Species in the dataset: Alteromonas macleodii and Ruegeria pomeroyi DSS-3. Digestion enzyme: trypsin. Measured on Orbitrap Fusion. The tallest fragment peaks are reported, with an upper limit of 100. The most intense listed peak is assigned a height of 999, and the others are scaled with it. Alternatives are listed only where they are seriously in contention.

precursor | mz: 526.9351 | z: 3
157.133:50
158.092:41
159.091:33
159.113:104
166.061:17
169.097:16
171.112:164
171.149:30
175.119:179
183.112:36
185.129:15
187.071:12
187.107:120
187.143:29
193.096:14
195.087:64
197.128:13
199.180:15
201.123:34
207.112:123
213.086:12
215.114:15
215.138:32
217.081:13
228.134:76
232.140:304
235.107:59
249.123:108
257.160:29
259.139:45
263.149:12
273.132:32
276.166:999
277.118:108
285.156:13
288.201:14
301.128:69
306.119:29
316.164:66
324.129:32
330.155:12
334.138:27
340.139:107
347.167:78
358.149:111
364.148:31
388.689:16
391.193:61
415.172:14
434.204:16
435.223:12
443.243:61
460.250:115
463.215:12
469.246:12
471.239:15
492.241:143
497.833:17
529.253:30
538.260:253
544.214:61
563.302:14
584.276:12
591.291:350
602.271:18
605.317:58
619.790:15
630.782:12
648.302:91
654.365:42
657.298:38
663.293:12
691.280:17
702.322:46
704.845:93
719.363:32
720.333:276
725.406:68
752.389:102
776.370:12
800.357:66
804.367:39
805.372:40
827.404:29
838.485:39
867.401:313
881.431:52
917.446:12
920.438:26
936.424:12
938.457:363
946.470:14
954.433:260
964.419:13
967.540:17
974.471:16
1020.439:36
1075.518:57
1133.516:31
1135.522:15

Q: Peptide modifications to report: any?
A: No, nothing to report.

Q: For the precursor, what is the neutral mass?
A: Neutral mass: 1577.783 Da; formula: (m/z − 1.00728) × 3.

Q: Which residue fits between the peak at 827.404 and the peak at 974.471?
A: Here the gap is 147.067, a match for phenylalanine (F) with its residue mass of 147.068.

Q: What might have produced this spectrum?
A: GLIGYHGEFLTDTR
Reliability: almost certain, 99%

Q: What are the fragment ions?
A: 276.166 = y(2)+ | 938.457 = y(8)+ | 538.260 = y(9)++ | 175.119 = y(1)+ | 171.112 = b(2)+ | 492.241 = y(4)+ | 358.149 = int(GYH) | 752.389 = y(6)+ | 704.845 = y(12)++ | 648.302 = y(11)++ | 391.193 = y(3)+ | 1075.518 = y(9)+ | 881.431 = y(7)+ | 259.139 = y(2)-NH3+ | 158.092 = y(1)-NH3+ | 324.129 = int(HGE) | 529.253 = y(9)-H2O++ | 827.404 = b(8)+ | 306.119 = int(HGE-H2O) | 334.138 = int(GEF) | 920.438 = y(8)-H2O+ | 974.471 = b(9)+ | 619.790 = y(10)++ | 415.172 = int(GYHG) | 946.470 = a(9)+
Looks chimeric with: VSFEMLDGR (2+), giving 187.107 = b(2)+ | 232.140 = y(2)+ | 347.167 = y(3)+ | 460.250 = y(4)+ | 463.215 = b(4)+ | 591.291 = y(5)+ | 720.333 = y(6)+ | 867.401 = y(7)+ | 954.433 = y(8)+